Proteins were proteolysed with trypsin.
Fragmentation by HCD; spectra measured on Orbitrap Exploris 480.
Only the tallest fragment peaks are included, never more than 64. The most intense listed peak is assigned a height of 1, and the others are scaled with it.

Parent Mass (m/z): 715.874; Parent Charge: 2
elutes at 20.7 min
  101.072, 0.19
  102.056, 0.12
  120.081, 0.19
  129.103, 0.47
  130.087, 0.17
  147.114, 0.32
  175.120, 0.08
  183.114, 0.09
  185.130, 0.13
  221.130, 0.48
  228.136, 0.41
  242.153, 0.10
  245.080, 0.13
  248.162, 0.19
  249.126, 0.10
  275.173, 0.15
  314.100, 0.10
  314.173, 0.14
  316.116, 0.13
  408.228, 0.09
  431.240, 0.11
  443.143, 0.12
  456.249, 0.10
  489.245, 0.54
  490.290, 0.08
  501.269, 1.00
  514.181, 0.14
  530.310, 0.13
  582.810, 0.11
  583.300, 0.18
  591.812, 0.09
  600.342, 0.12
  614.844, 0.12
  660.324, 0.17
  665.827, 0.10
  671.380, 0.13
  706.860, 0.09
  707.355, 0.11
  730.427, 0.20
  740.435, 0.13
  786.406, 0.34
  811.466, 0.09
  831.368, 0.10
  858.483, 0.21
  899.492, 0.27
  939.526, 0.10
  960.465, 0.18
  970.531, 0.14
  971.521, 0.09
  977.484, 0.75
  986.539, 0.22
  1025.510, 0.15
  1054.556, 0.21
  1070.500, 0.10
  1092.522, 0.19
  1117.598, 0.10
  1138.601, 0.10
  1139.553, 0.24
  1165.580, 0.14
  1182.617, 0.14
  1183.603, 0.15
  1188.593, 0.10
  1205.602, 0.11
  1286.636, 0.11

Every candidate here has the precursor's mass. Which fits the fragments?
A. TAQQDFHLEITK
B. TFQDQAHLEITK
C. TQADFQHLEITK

Selected: B, TFQDQAHLEITK. How many b and y ions match? 5 for A, 11 for B and 5 for C.

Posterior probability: 99%
Annotation: 101.072 -> immonium Q | 102.056 -> immonium E | 120.081 -> immonium F | 129.103 -> y1-H2O | 130.087 -> y1-NH3 | 147.114 -> y1 | 221.130 -> a2 | 248.162 -> y2 | 249.126 -> b2 | 490.290 -> y4 | 582.810 -> y10-H2O++ | 583.300 -> y10-NH3++ | 591.812 -> y10++ | 706.860 -> p-H2O++ | 707.355 -> p-NH3++ | 740.435 -> y6 | 811.466 -> y7 | 939.526 -> y8 | 1054.556 -> y9 | 1070.500 -> b9 | 1165.580 -> b10-H2O | 1182.617 -> y10
Likely also present: ESDEALDAVPEAGK, charge 2, m/z 715.84; its peaks: 275.173 -> y3 | 501.269 -> y5 | 600.342 -> y6 | 671.380 -> y7 | 786.406 -> y8 | 899.492 -> y9 | 970.531 -> y10